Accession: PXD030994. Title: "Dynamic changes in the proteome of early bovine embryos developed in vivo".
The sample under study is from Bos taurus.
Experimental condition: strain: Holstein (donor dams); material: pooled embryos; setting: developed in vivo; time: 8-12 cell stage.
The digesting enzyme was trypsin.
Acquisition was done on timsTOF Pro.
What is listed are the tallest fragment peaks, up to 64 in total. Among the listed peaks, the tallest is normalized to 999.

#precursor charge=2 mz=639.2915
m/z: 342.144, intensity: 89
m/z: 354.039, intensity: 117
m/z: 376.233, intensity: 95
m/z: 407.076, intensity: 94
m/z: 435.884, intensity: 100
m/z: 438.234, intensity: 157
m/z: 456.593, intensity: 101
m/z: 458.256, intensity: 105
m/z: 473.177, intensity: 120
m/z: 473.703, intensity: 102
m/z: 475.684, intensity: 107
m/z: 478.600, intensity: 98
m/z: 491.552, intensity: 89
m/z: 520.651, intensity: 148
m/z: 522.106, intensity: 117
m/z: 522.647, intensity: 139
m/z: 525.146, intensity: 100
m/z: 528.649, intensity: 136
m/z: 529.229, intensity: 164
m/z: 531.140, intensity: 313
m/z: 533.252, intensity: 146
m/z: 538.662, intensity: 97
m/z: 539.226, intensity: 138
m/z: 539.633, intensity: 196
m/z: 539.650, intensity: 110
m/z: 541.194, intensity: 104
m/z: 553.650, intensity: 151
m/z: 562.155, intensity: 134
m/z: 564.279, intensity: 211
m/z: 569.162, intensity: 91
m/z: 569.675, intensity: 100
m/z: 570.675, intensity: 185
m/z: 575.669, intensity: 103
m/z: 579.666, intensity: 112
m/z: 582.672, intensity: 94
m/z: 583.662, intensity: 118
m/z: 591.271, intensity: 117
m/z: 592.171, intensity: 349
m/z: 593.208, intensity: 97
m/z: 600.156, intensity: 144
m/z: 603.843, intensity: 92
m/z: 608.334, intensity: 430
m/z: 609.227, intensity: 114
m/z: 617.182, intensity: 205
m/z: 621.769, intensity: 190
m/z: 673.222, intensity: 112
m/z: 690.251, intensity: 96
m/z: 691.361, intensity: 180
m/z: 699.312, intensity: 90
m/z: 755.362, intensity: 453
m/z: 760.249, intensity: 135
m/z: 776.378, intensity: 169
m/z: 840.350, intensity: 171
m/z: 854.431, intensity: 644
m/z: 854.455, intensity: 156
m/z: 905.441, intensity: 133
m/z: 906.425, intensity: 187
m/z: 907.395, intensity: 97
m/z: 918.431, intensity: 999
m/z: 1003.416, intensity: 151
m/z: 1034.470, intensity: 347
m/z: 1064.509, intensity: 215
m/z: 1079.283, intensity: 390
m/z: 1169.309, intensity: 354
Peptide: DPFYM(ox)GLYQK 99%
Modifications: oxidation on M5; Formula: C60H84N12O17S; Theoretical neutral mass: 1276.5798 Da; Error: -8.9 ppm; Intensity explained: 28%; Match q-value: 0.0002; Species: Bos taurus; Order taken from the database: D1-P2, G6-L7, Q9-K10
Marked peaks: 342.144 is b3-H2O, 438.234 is y3, 533.252 is y8²⁺, 608.334 is y5, 755.362 is y6, 840.350 is b7, 854.431 is y7-CH4SO, 918.431 is y7, 1003.416 is b8